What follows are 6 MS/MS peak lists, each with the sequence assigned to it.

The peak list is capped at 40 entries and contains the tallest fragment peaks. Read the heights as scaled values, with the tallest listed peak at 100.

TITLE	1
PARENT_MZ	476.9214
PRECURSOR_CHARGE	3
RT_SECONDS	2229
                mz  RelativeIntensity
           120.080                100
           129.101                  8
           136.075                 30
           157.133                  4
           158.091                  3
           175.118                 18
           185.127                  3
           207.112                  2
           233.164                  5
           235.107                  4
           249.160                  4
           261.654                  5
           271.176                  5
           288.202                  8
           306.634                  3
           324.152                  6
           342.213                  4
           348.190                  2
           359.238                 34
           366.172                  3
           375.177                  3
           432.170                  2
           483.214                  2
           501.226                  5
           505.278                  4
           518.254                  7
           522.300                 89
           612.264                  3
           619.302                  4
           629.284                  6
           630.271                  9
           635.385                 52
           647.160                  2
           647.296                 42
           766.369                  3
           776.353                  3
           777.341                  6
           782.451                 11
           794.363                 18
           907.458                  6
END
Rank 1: KSSTNEFLYAIR (almost certain, 99%)
Modifications: none; Intensity explained: 93%
Assigned peaks:
120.08  immonium F
136.08  immonium Y
157.13  internal AI-CO
158.09  y1-NH3
175.12  y1
185.13  internal AI
207.11  internal YA-CO
235.11  internal YA
261.65  y4++
271.18  y2-NH3
288.20  y2
324.15  b6++
342.21  y3-NH3
348.19  internal LYA
359.24  y3
432.17  internal STNE
501.23  b5-NH3
505.28  y4-NH3
518.25  b5
522.30  y4
619.30  b11-NH3++
629.28  b6-H2O
630.27  b6-NH3
635.39  y5
647.30  b6
766.37  a7
776.35  b7-H2O
777.34  b7-NH3
782.45  y6
794.36  b7

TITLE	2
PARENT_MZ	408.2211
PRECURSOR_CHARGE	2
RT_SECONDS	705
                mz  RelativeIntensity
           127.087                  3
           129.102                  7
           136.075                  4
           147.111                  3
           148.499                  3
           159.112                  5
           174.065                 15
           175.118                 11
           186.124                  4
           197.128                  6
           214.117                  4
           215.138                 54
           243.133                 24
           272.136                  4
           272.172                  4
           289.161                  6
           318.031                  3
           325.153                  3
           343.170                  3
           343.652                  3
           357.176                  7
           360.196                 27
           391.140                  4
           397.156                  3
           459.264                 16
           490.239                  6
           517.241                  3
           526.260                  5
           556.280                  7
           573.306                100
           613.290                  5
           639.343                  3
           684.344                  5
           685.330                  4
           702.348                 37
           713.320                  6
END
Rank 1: LENVANR (almost certain, 99%)
Modifications: none; Intensity explained: 77%
Assigned peaks:
175.12  y1
186.12  internal NV-CO
214.12  internal NV
215.14  a2
243.13  b2
272.14  y2-NH3
289.16  y2
343.17  y3-NH3
357.18  b3
360.20  y3
459.26  y4
556.28  y5-NH3
573.31  y5
684.34  y6-H2O
702.35  y6

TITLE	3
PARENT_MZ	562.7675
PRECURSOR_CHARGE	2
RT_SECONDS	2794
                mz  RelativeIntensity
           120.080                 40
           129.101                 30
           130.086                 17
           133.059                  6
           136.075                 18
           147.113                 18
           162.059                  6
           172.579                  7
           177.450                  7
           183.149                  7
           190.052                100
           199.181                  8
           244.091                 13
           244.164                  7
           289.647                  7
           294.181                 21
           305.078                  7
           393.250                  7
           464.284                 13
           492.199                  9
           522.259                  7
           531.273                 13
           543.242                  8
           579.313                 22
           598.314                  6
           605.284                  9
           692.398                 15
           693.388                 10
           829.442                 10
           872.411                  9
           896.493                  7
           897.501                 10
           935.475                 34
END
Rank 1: (+42.01)-M(+15.99)DQIDAVFK (almost certain, 99%)
Modifications: acetylation on the N-terminus and oxidation on M1; Intensity explained: 67%
Assigned peaks:
120.08  immonium F
129.10  y1-H2O
130.09  y1-NH3
147.11  y1
162.06  a1
190.05  b1
244.09  internal DQ
294.18  y2
305.08  b2
393.25  y3
464.28  y4
579.31  y5
692.40  y6
935.48  y8

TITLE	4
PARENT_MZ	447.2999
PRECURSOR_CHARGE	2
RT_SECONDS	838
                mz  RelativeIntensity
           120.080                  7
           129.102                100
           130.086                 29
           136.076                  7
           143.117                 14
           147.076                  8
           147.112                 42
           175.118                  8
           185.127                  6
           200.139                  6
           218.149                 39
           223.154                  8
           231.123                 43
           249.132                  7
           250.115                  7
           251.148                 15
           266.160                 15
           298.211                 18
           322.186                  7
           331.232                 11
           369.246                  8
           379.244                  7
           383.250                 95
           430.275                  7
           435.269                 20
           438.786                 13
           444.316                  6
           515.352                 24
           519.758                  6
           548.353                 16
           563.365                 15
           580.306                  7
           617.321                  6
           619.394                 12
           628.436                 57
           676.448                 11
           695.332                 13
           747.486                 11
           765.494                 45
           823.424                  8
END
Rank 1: KHLALIAK (almost certain, 99%)
Modifications: none; Intensity explained: 78%
Assigned peaks:
129.10  y1-H2O
130.09  y1-NH3
147.11  y1
185.13  internal LA
200.14  y2-H2O
218.15  y2
223.15  internal HL-CO
249.13  b2-NH3
251.15  internal HL
266.16  b2
298.21  internal LAL
322.19  internal HLA
331.23  y3
369.25  internal ALIA
379.24  b3
383.25  y7++
435.27  internal HLAL
438.79  prec-NH3++
444.32  y4
515.35  y5
563.37  b5
628.44  y6
676.45  b6
747.49  b7
765.49  y7

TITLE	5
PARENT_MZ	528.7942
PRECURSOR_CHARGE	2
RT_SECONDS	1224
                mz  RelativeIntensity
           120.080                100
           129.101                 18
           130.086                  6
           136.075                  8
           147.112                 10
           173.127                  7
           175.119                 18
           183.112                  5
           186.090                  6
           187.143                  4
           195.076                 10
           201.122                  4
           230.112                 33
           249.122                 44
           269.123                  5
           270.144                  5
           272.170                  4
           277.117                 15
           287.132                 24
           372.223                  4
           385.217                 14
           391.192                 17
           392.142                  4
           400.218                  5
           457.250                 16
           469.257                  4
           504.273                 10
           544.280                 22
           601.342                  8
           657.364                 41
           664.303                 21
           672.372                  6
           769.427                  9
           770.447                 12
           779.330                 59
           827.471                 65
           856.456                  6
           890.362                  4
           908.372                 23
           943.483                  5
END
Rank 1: TQGILSPGQR (almost certain, 99%)
Modifications: none; Intensity explained: 37%
Assigned peaks:
175.12  y1
230.11  b2
269.12  b3-H2O
287.13  b3
372.22  a4
400.22  b4
457.25  y4
469.26  y9-H2O++
544.28  y5
657.36  y6
770.45  y7
827.47  y8

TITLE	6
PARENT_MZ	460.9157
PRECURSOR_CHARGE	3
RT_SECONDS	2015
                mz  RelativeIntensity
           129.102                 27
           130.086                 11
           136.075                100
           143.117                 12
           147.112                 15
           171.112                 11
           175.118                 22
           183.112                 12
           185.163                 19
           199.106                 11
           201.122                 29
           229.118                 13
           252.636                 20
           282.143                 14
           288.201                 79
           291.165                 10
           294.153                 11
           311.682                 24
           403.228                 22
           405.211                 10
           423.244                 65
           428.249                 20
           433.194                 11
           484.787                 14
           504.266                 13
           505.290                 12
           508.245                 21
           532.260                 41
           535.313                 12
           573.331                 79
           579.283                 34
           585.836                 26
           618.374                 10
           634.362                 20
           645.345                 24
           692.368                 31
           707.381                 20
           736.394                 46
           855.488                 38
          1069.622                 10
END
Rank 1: THHGVLYGIDLR (almost certain, 99%)
Modifications: none; Intensity explained: 50%
Assigned peaks:
136.08  immonium Y
143.12  internal GI-CO
171.11  internal GI
175.12  y1
201.12  internal ID-CO
229.12  internal ID
288.20  y2
294.15  internal HGV
403.23  y3
433.19  b4
504.27  a5
532.26  b5
573.33  y5
645.35  b6
736.39  y6

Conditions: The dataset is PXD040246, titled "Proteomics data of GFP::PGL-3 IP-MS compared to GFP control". Taxon: Caenorhabditis elegans. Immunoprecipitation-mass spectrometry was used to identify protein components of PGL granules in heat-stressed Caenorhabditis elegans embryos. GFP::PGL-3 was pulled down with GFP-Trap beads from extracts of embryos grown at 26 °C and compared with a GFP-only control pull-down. Peptides were produced with trypsin as the protease. Spectra were recorded on Orbitrap Exploris 480 using HCD fragmentation.